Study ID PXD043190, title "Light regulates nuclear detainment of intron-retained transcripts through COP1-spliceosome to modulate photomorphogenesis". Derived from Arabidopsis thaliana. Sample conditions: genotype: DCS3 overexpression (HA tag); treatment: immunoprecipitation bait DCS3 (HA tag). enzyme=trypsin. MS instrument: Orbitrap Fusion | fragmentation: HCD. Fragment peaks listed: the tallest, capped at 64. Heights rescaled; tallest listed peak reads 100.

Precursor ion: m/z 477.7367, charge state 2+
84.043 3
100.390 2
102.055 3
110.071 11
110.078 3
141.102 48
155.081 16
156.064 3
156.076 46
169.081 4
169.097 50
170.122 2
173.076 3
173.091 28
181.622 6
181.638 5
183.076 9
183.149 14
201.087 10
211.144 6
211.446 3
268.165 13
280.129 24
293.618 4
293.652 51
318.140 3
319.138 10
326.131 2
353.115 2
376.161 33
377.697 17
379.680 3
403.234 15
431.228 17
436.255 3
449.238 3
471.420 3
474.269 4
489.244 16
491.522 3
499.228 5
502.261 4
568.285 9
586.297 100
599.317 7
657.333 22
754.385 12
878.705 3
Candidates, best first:
1) EAPAPIGYH | 99%
Calculated mass: 953.4607 Da | Precursor mass error: -1.9 ppm | Intensity explained: 83% | Bond coverage: 7 of 8 | Measured neutral mass: 953.459 Da | Stretches of unproven order: E1-A2
Peak labels:
  156.076 y1
  319.138 y2
  376.161 y3
  489.244 y4
  586.297 y5
  293.652 y5++
  657.333 y6
  754.385 y7
  377.697 y7++
  201.087 b2
  183.076 b2-H2O
  280.129 b3-H2O
  102.055 a1
  173.091 a2
  141.102 AP-CO internal
  169.097 AP internal
  183.149 PI-CO internal
  211.144 PI internal
  268.165 PIG internal
  431.228 PIGY internal
  436.255 PAPIG internal
  599.317 PAPIGY internal
  84.043 imm. E-H2O
  110.071 imm. H